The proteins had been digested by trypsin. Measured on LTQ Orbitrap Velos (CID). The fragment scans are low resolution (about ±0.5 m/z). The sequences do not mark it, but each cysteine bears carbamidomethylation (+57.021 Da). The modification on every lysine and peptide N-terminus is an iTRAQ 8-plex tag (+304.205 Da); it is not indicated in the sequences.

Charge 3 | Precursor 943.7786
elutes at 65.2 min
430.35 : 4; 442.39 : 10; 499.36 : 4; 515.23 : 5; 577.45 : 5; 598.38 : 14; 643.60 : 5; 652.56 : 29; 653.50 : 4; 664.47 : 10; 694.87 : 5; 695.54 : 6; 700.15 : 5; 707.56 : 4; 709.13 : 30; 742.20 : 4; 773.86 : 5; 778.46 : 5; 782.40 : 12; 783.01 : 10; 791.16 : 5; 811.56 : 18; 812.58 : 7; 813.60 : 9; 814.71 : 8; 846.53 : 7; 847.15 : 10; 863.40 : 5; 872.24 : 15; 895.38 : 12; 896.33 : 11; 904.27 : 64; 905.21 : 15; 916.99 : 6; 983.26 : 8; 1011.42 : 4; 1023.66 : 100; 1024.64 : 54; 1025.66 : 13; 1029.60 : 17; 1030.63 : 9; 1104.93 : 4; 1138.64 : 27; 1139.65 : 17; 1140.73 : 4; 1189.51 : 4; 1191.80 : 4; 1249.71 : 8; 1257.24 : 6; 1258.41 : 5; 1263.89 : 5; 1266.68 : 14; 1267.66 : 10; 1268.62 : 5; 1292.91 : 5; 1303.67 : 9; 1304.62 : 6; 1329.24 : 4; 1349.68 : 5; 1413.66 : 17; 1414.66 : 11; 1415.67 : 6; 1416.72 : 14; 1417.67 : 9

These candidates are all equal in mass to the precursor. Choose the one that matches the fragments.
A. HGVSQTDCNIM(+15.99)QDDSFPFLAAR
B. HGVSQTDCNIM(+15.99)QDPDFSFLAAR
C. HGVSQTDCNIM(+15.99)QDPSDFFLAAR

HGVSQTDCNIM(+15.99)QDPDFSFLAAR, listed as B.

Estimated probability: 0.99
Ion assignments:
1023.66,y9
904.27,b13(2+)
1024.64,y9 13C
709.13,b10(2+)
652.56,b9(2+)
1138.64,y10
811.56,y7
1029.60,b7
1139.65,y10 13C
1413.66,y12
598.38,b3
1416.72,b10
1266.68,y11
782.40,b11(2+)
1414.66,y12 13C
442.39,b1
1267.66,y11 13C
664.47,y6
813.60,b5
1417.67,b10 13C
1030.63,b7 13C
1303.67,b9
1249.71,y11-NH3
846.53,b12(2+)
812.58,y7 13C
1257.24,b19(2+)
1304.62,b9 13C
1292.91,b20(2+)
577.45,y5
1189.51,b8
707.56,y12(2+)
430.35,y4
499.36,b2